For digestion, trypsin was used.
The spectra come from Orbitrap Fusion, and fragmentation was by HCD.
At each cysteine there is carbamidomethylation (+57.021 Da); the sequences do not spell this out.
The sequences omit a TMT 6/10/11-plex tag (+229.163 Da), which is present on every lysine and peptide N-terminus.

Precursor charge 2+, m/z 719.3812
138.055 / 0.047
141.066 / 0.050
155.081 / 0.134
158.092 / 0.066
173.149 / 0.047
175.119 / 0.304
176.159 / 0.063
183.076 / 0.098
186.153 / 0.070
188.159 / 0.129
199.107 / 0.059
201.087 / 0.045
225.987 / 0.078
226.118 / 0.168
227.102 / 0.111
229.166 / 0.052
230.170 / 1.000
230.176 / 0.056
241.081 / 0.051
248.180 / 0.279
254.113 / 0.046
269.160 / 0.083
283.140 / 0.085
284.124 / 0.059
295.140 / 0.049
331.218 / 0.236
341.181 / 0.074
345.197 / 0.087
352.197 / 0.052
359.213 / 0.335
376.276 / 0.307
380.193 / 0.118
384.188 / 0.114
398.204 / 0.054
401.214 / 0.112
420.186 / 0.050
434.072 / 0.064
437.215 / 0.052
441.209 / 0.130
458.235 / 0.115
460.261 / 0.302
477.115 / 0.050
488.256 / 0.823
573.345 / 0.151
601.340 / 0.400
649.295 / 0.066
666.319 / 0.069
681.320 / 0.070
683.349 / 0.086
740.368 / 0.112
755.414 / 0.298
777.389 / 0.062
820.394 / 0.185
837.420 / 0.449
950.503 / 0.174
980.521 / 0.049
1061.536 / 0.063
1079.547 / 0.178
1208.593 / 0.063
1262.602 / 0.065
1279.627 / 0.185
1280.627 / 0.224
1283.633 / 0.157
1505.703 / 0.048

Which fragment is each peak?
175.12 y1; 401.21 y3; 458.24 y4; 683.35 y6; 740.37 y7; 837.42 y8; 950.50 y9; 1079.55 y10; 359.21 b1; 488.26 b2; 601.34 b3; 755.41 b5; 980.52 b7; 158.09 y1-NH3; 384.19 y3-NH3; 441.21 y4-NH3; 666.32 y6-NH3; 820.39 y8-NH3; 1061.54 y10-H2O; 331.22 a1; 460.26 a2; 573.35 a3; 155.08 internal-PG; 199.11 internal-PE-CO; 226.12 internal-PQ; 227.10 internal-PE; 283.14 internal-GPQ; 284.12 internal-GPE; 380.19 internal-PGPQ; 437.22 internal-PGPQG; 230.17 whole tag

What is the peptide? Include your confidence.
1) EELPGPQGPER (99%)

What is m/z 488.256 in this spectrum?
m/z 488.256 represents b2, namely the first 2 residues (EE), charge 1+.